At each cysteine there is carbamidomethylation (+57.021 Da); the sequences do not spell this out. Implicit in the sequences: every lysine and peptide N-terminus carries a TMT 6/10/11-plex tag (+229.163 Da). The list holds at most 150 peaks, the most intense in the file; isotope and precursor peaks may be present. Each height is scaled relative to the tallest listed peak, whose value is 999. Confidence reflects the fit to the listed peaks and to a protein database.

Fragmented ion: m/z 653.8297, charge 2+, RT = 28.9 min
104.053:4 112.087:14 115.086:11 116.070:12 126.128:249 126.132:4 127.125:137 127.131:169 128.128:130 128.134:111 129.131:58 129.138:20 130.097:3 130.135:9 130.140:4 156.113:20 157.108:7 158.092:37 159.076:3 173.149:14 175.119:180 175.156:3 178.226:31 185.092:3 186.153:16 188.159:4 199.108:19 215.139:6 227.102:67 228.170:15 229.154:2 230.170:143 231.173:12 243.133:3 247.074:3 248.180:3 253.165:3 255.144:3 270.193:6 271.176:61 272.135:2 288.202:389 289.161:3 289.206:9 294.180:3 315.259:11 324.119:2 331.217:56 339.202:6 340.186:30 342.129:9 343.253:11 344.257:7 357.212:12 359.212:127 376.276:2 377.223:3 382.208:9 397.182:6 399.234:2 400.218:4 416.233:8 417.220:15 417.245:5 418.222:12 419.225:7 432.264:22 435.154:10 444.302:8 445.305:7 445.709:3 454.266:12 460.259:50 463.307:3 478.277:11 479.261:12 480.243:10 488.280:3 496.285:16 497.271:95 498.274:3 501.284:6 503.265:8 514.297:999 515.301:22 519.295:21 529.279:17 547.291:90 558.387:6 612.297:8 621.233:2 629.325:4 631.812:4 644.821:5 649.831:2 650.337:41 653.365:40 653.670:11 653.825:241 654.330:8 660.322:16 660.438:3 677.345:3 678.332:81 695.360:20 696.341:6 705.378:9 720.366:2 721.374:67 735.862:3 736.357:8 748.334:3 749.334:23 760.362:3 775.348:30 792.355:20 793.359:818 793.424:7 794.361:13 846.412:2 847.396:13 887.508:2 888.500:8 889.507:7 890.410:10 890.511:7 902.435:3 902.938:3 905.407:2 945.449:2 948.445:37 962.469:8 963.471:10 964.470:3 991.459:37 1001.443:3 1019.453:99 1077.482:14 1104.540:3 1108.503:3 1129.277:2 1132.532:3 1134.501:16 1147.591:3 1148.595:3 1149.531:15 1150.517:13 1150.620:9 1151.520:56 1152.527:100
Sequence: ETSMDPELR
Est. probability: 99%
Modified residues: only the fixed ones
Calculated mass: 1305.6438 Da
Matched intensity: 85%
Bond coverage: 8 of 8
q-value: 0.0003
Precursor neutral mass: 1305.645 Da
Assigned peaks: 104.053 -> immonium M, 112.087 -> immonium R-NH3, 126.128 -> tag reporter, 126.132 -> tag reporter, 127.125 -> tag reporter, 127.131 -> tag reporter, 128.128 -> tag reporter, 128.134 -> tag reporter, 129.131 -> tag reporter, 129.138 -> tag reporter, 130.135 -> tag reporter, 130.140 -> tag reporter, 157.108 -> y(1)-H2O, 158.092 -> y(1)-NH3, 175.119 -> y(1), 199.108 -> int PE-CO, 215.139 -> int EL-CO, 227.102 -> int PE, 230.170 -> intact tag, 231.173 -> intact tag+i, 243.133 -> int EL, 247.074 -> int MD, 270.193 -> y(2)-H2O, 271.176 -> y(2)-NH3, 288.202 -> y(2), 289.206 -> y(2)+i, 324.119 -> int DPE-H2O, 331.217 -> a(1), 340.186 -> int PEL, 342.129 -> int DPE, 359.212 -> b(1), 399.234 -> y(3)-H2O, 400.218 -> y(3)-NH3, 417.245 -> y(3), 432.264 -> a(2), 435.154 -> int TSMD, 460.259 -> b(2), 496.285 -> y(4)-H2O, 497.271 -> y(4)-NH3, 498.274 -> y(4)-NH3+i, 514.297 -> y(4), 515.301 -> y(4)+i, 519.295 -> a(3), 529.279 -> b(3)-H2O, 547.291 -> b(3), 612.297 -> y(5)-NH3, 629.325 -> y(5), 644.821 -> p-H2O(2+), 650.337 -> a(4), 653.825 -> p(2+), 654.330 -> p(2+)+i, 660.322 -> b(4)-H2O, 678.332 -> b(4), 760.362 -> y(6), 775.348 -> b(5)-H2O, 793.359 -> b(5), 794.361 -> b(5)+i, 847.396 -> y(7), 890.410 -> b(6), 948.445 -> y(8), 991.459 -> a(7), 1001.443 -> b(7)-H2O, 1019.453 -> b(7), 1104.540 -> a(8), 1132.532 -> b(8)

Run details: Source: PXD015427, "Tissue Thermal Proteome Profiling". In terms of species, the sample is from Rattus norvegicus. The proteins underwent trypsin digestion. Data were collected with HCD fragmentation on Q Exactive.